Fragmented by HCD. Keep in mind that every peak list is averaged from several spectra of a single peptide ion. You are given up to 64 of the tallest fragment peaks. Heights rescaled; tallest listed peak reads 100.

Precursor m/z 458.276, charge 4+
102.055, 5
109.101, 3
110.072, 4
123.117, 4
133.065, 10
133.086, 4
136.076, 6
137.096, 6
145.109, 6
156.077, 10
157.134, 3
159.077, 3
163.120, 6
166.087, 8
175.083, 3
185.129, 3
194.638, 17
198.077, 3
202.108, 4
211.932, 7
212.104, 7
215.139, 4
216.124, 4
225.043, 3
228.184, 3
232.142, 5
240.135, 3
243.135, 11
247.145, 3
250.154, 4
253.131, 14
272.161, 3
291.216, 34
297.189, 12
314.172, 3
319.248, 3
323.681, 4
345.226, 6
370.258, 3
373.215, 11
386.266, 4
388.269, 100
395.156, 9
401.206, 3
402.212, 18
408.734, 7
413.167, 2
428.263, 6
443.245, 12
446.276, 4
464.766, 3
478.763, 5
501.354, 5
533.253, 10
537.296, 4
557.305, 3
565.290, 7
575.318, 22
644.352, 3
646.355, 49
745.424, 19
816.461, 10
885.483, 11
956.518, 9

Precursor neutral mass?
Neutral mass = 4 × (m/z − 1.00728) = 1829.075 Da.

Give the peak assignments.
- y(1), 291.216
- y(2), 388.269
- y(2)++, 194.638
- y(3), 501.354
- b(1), 232.142
- b(2), 345.226
- b(3), 446.276
- b(4), 575.318
- b(5), 646.355
- b(6), 745.424
- b(7), 816.461
- y(2)-H2O, 370.258
- b(3)-H2O, 428.263
- b(4)-H2O, 557.305
- b(8)-H2O, 885.483
- b(9)-H2O, 956.518
- AL-CO internal, 157.134
- AS internal, 159.077
- AL internal, 185.129
- IT internal, 215.139
- LE internal, 243.135
- SAL internal, 272.161
- ALE internal, 314.172
- TEAV internal, 401.206
- Imm-E, 102.055
- tag ion, 145.109

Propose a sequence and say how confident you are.
(itraq4)-SITEAVASALEIIPK(itraq4)
P(correct): 99%